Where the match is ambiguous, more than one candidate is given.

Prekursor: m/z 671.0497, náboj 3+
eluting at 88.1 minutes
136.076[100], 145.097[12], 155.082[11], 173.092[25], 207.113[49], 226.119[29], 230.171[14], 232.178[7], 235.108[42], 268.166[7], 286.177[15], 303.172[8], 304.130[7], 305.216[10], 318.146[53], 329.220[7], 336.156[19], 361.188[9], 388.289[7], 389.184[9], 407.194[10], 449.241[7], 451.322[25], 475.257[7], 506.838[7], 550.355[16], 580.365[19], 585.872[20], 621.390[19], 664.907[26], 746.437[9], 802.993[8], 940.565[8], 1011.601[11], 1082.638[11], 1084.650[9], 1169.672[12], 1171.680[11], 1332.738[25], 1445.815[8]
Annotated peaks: 451.322 (y1 +K[+304.2071]), 580.365 (y2 +E), 506.838 (y3++ +K[+304.2071]), 550.355 (y4++ +S), 585.872 (y5++ +A), 621.390 (y6++ +A), 664.907 (y7++ +S), 746.437 (y8++ +Y), 235.108 (b2 +YA), 336.156 (b3 +T), 407.194 (b4 +A), 318.146 (b3-H2O), 389.184 (b4-H2O), 207.113 (a2), 145.097 (AT-CO internal), 155.082 (AT-H2O internal), 173.092 (AT internal), 268.166 (TAL-H2O internal), 286.177 (TAL internal), 449.241 (TALY internal), 136.076 (imm. Y), 305.216 (tag ion)
Leading candidate: YATALYSAASK[+304.2071]EK[+304.2071]
Reliability: 0.99
Modified residues: a TMTpro tag on K11 and a TMTpro tag on K13
Molecular formula: C79[13C]14H149N17[15N]4O27
Theoretical neutral mass: 2010.1283 Da
Mass error: -0.5 ppm
Intensity explained: 72%
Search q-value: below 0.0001
Source protein: ATP synthase peripheral stalk subunit OSCP, mitochondrial (Atp5po, Q9DB20)
Species: Mus musculus
Order not fixed by the main ion series: Y1-A2

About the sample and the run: Sampled organism(s): Mus musculus. Recorded for this sample: strain: Ts65Dn x B6C3F1 offspring; material: cerebral cortex synaptic fraction; extract: Triton-insoluble synaptic fraction. Proteins were subjected to digestion with trypsin. Instrument: Orbitrap Fusion.